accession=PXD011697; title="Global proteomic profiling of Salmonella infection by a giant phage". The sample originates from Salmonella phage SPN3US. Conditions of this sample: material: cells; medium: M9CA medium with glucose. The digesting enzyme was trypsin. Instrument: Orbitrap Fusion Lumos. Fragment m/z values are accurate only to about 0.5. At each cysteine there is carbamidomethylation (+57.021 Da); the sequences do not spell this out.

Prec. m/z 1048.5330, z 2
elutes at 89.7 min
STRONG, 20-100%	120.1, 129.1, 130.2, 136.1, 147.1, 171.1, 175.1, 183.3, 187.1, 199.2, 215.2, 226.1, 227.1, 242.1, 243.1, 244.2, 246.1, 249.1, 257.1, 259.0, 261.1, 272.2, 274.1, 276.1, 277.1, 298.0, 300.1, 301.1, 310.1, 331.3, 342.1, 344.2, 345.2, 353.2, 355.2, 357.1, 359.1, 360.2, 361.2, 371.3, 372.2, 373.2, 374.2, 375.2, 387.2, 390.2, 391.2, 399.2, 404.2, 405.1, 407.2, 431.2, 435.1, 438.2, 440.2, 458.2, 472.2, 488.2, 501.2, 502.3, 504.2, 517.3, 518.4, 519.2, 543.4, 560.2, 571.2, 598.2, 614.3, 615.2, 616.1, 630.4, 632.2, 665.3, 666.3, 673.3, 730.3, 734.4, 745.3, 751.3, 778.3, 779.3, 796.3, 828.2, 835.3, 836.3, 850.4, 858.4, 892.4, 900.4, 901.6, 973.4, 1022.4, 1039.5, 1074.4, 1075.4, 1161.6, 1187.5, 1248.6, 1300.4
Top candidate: EFLENYLLTDQGLEAVNK
Certainty: very high, 99%
Molecular formula: C94H146N22O32
Precursor mass error: +2.0 ppm
Matched intensity: 37%
Cleavages seen: 15 of 17
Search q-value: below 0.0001
Stretches of unproven order: E1-F2, N5-Y6
Explained peaks:
* 261.1 = y2
* 1074.4 = y10
* 120.1 = immonium F
* 277.1 = b2
* 431.2 = y4
* 778.3 = b6-H2O
* 1187.5 = y11
* 249.1 = a2
* 243.1 = y2-H2O
* 129.1 = y1-H2O
* 390.2 = b3
* 560.2 = y5
* 372.2 = b3-H2O
* 147.1 = y1
* 730.3 = y7
* 796.3 = b6
* 259.0 = b2-H2O
* 519.2 = b4
* 973.4 = y9
* 136.1 = immonium Y
* 858.4 = y8
* 360.2 = y3
* 892.4 = b7-NH3
* 1022.4 = b8
* 673.3 = y6
* 501.2 = b4-H2O
* 1039.5 = p-H2O²⁺
* 615.2 = b5-H2O
* 1075.4 = y10 M+1